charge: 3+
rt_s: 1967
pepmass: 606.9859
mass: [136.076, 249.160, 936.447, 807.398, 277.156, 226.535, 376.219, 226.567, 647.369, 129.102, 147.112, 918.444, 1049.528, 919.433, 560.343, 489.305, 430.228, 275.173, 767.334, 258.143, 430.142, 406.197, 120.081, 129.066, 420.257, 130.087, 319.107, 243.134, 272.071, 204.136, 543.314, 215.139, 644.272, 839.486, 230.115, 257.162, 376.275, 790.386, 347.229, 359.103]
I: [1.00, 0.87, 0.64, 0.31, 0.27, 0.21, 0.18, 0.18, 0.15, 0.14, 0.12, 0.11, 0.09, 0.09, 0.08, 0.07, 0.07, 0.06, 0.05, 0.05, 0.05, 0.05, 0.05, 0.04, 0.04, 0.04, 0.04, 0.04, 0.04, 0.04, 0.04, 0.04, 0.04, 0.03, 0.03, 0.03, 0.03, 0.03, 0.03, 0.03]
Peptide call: KM[Oxidation]GATDFVNPAKLPEGK - 90%
Modified residues: oxidation on M2
Molecular formula: C80H131N21O25S
Calculated mass: 1817.9346 Da
Error: +0.7 ppm
Matched intensity: 11%
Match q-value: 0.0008
Protein match: S-(hydroxymethyl)glutathione dehydrogenase (FOMPIDRAFT_1022702, S8EE42)
Residues whose order the peaks leave open: K1-F7, V8-N9, P10-K12, P14-E15
Annotated peaks:
| m/z | ion |
|---|---|
| 120.08 | immonium F |
| 129.10 | y1-H2O |
| 130.09 | y1-NH3 |
| 147.11 | y1 |
| 204.14 | y2 |
| 420.26 | y8²⁺ |
| 430.23 | y4 |
| 543.31 | y5 |
| 767.33 | b7 |
| 839.49 | y8 |
Further peaks fit a co-eluting peptide: YLEC[Carbamidomethyl]SALTQK/2 at m/z 606.80, with y2 275.17, b2 277.16, y3 376.22, b3 406.20, y4 489.31, y6 647.37, y7 807.40, y8 936.45, y9 1049.53

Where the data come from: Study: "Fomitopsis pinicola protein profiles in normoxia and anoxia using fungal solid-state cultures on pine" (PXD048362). Sample: Fomitopsis pinicola. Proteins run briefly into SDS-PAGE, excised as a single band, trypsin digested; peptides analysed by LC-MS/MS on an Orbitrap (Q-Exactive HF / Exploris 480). Peptides were generated by digestion with trypsin. The instrument in this experiment was Orbitrap Exploris 480.